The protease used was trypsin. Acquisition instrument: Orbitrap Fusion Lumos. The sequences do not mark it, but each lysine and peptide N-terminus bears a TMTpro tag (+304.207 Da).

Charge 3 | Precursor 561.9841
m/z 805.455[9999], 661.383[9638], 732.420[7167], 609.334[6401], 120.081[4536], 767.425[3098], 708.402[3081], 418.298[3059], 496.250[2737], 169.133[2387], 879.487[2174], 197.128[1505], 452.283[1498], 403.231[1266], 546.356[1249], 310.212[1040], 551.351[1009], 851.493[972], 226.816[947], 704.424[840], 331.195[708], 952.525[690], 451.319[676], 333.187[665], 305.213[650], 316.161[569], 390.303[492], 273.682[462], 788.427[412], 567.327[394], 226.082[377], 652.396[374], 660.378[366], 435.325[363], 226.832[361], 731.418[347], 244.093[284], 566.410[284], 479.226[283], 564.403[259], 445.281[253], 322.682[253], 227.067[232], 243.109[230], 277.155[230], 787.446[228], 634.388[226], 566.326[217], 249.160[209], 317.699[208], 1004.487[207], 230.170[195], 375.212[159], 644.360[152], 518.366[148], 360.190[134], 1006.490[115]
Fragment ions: y3 (333.187); y4 (496.250); y5 (609.334); y6 (708.402); y7 (805.455); y7 2+ (403.231); y8 (952.525); b1 (418.298); b2 (546.356); b3 (661.383); b4 (732.420); b5 (879.487); y3-NH3 (316.161); y4-NH3 (479.226); y7-H2O (787.446); y7-NH3 (788.427); b3-NH3 (644.360); a1 (390.303); a2 (518.366); a4 (704.424); a5 (851.493); int. PV-CO (169.133); int. PV (197.128); int. QD (244.093); int. LY-CO (249.160); int. LY (277.155); int. PVL (310.212); imm F (120.081); tag ion (305.213)
Leading candidate: LQDAFPVLYTGR, 99%
Error: -0.7 ppm
Matched intensity: 82%
Bond coverage: 9 of 11
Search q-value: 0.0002
Stretches of unproven order: T10-R12